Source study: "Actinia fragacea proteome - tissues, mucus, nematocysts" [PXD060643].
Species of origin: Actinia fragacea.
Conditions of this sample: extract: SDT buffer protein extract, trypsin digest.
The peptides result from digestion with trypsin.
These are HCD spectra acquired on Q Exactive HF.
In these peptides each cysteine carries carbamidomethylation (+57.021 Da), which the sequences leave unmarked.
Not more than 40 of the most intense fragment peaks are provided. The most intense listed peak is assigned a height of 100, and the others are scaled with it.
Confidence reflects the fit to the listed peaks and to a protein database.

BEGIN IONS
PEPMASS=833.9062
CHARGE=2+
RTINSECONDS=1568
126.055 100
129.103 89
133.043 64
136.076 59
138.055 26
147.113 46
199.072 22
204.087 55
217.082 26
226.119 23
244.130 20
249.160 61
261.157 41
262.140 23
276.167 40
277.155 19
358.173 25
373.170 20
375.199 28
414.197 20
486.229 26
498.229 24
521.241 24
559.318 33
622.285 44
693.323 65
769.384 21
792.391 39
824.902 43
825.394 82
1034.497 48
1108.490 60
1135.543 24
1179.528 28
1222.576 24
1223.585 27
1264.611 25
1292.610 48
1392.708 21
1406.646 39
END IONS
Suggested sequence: ESINEYRTDALNNK - 99%
Molecular formula: C69H111N21O27 | Calculated mass: 1665.7958 Da | Error: +1.2 ppm | Matched intensity: 49% | Cleavages seen: 7 of 13 | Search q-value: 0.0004 | From protein: Major antigen-like (LOC116302485, A0A6P8ILG1) | Neutral mass: 1665.798 Da
Peaks accounted for: y1-H2O (129.103) | precursor-NH3++ (825.394) | b9 (1108.490) | immonium Y (136.076) | b11 (1292.610) | y1 (147.113) | precursor-H2O++ (824.902) | y2 (261.157) | b12 (1406.646) | y5 (559.318) | b10 (1179.528) | y3 (375.199) | b2 (217.082) | a11 (1264.611) | y3-NH3 (358.173) | b2-H2O (199.072) | y13++ (769.384) | int. DALN (414.197) | y2-NH3 (244.130)